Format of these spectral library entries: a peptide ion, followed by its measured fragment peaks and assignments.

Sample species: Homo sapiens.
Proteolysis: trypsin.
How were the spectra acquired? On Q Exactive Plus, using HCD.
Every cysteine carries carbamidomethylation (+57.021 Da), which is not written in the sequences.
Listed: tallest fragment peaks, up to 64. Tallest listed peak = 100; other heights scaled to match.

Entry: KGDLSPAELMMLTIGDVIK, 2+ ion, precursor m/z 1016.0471
104.053:23 <immonium M>
110.071:22
120.081:29
129.102:66 <y1-H2O>
130.086:22 <y1-NH3>
147.113:59 <y1>
175.119:33
183.149:44
186.087:20
211.143:43
215.139:20 <int(LT)>
255.144:27
260.197:59 <y2>
272.171:44
283.141:21 <b3-H2O>
286.138:23 <int(GDL)>
300.156:41
301.150:47 <b3>
353.181:30
359.265:23 <y3>
360.198:22
370.171:35
388.182:26
414.234:29 <b4>
440.211:39
473.270:39 <a5>
474.287:19 <y4>
483.259:53 <b5-H2O>
501.268:86 <b5>
511.213:30
531.313:56 <y5>
583.357:25
640.377:31
685.347:20 <b13-H2O++>
685.844:22 <b13-NH3++>
741.424:22
745.448:37 <y7>
798.404:26 <b8>
858.526:22 <y8>
869.420:22
870.463:25
877.468:21
911.480:32 <b9>
989.563:35 <y9>
1005.551:23
1007.532:22 <precursor-NH3++>
1042.521:45 <b10>
1043.509:22
1054.520:19
1085.551:20
1118.633:23
1119.645:25
1120.608:27 <y10>
1173.560:44 <b11>
1199.588:24
1233.687:32 <y11>
1286.642:26 <b12>
1392.716:39
1393.752:26
1436.807:24
1530.823:100 <y14>
1617.884:27
1618.875:33
1619.843:20
Confidence: near certain

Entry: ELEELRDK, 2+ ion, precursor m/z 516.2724
101.071:5
102.055:48 <a1>
110.071:9
120.081:5
129.066:8
129.102:50 <y1-H2O>
130.086:15 <y1-NH3>
136.076:13
141.065:6
147.113:21 <y1>
157.133:11
175.119:22
182.129:10
183.112:11
197.128:68
200.139:7
207.149:9
215.139:100 <a2>
225.123:22 <b2-H2O>
231.098:6 <int(EE-CO)>
241.081:11 <int(EE-H2O)>
243.134:20 <b2>
244.165:8
258.158:6
259.092:11 <int(EE)>
262.140:6 <y2>
271.148:9
278.128:13
304.161:9
321.681:6 <y5-H2O++>
322.187:5
338.181:5
354.165:10 <b3-H2O>
359.238:5
386.205:21 <y6-H2O++>
395.209:10 <y6++>
403.229:10
418.241:17 <y3>
433.206:5
451.751:8 <y7++>
470.262:7
498.259:6
506.752:5
507.266:45 <precursor-H2O++>
531.325:47 <y4>
532.270:6
532.341:7
561.261:9
642.357:12 <y5-H2O>
643.310:10
660.367:49 <y5>
661.314:10
674.358:7
697.313:7
702.341:11
733.329:14
753.390:6
771.402:20 <y6-H2O>
772.396:9
789.406:90 <y6>
803.389:16
867.420:10 <b7-H2O>
885.432:8 <b7>
902.469:12
Confidence: near certain

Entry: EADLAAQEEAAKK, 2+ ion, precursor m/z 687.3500
101.071:6 <immonium Q>
102.055:12 <a1>
129.102:42 <y1-H2O>
130.086:14 <y1-NH3>
147.113:23 <y1>
155.081:16
173.092:27 <a2>
175.119:11
183.076:27 <b2-H2O>
185.128:8 <int(LA)>
200.103:6 <int(AQ)>
200.139:8 <int(AK)>
201.087:21 <b2>
201.123:19 <int(DL-CO)>
226.083:6
229.118:13 <int(DL)>
252.098:6
258.109:6 <int(QE)>
270.107:11
272.122:6 <int(EAA)>
275.207:16 <y2>
298.103:64 <b3-H2O>
300.155:20 <int(ADL)>
303.177:14
316.113:65 <b3>
329.145:5 <int(AQE)>
342.130:8
346.245:15 <y3>
371.191:13 <int(ADLA)>
383.194:25
387.150:12 <int(QEE)>
401.206:14 <a4>
411.187:26 <b4-H2O>
417.282:21 <y4>
429.198:12 <b4>
437.734:5 <y8++>
441.161:8
458.188:8 <int(AQEE)>
473.253:13 <y9++>
482.224:20 <b5-H2O>
500.232:10 <b5>
511.210:5
529.223:11
529.795:9 <y10++>
546.324:17 <y5>
553.816:5
554.819:6
586.317:6
586.818:14
600.262:13
657.350:6 <y6-H2O>
669.334:6
671.295:8
675.367:25 <y6>
678.345:8 <precursor-H2O++>
746.371:5
785.416:8 <y7-H2O>
786.402:18 <y7-NH3>
803.425:30 <y7>
874.461:100 <y8>
928.479:7 <y9-NH3>
945.499:88 <y9>
1058.584:16 <y10>
1173.609:16 <y11>
Confidence: near certain

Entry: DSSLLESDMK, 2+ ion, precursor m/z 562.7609
102.055:22 <immonium E>
104.053:11 <immonium M>
110.071:31
120.081:34
129.102:67 <y1-H2O>
130.050:18
130.086:40 <y1-NH3>
136.076:30
143.118:15
147.113:59 <y1>
155.117:12
157.060:12
171.113:9
173.128:36 <int(SL-CO)>
175.071:46 <a2>
175.119:36
183.149:16
185.055:27 <b2-H2O>
185.164:14
187.107:10
199.180:12
201.123:29 <int(SL)>
203.066:25 <b2>
211.143:10
215.138:9 <int(LE-CO)>
216.097:12
218.149:13
231.097:18
232.141:10
241.081:11
243.133:14 <int(LE)>
254.076:38
258.144:12
259.093:13
272.087:72 <b3-H2O>
278.153:61 <y2>
290.097:20 <b3>
329.191:26
330.129:9
332.108:13 <int(ESD)>
385.172:20 <b4-H2O>
393.180:12 <y3>
428.262:13
445.193:11 <int(LESD)>
458.199:11
462.216:12
480.212:42 <y4>
526.299:11
533.253:14
591.239:13 <y5-H2O>
609.253:57 <y5>
627.368:10
641.324:23
714.387:27
722.338:100 <y6>
754.406:16
778.359:9
817.396:27
835.422:31 <y7>
842.445:13
867.499:11
910.438:10
911.484:16
922.454:23 <y8>
Confidence: near certain